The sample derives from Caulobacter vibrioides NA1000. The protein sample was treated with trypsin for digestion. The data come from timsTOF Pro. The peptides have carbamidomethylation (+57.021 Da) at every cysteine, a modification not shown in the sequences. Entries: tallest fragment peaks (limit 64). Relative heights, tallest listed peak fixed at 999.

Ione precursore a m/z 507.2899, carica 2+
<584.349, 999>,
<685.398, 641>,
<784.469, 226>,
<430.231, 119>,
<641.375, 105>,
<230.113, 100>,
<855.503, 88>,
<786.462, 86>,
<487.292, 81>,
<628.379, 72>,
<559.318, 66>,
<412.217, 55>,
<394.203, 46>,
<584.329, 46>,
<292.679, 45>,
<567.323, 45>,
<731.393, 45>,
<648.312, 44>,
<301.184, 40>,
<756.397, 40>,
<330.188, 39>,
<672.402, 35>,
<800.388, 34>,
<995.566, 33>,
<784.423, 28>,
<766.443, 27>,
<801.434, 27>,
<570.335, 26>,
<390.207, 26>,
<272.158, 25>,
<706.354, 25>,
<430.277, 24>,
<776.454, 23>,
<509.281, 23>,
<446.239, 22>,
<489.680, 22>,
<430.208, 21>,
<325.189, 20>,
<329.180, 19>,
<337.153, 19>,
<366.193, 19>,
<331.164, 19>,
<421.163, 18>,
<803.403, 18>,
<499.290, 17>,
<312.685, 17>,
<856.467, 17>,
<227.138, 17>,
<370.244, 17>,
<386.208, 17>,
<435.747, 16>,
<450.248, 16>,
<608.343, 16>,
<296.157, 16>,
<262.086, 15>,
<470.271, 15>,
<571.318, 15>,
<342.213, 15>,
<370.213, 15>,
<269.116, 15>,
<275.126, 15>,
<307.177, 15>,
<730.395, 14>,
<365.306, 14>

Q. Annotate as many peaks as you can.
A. 430.277 y4, 487.292 y5, 584.349 y6, 292.679 y6 2+, 685.398 y7, 784.469 y8, 855.503 y9, 230.113 b3, 329.180 b4, 430.231 b5, 342.213 y3-NH3, 470.271 y5-NH3, 567.323 y6-NH3, 412.217 b5-H2O, 301.184 a4, 272.158 internal-AVT

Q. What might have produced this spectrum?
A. SAAVTPGALAR 0.99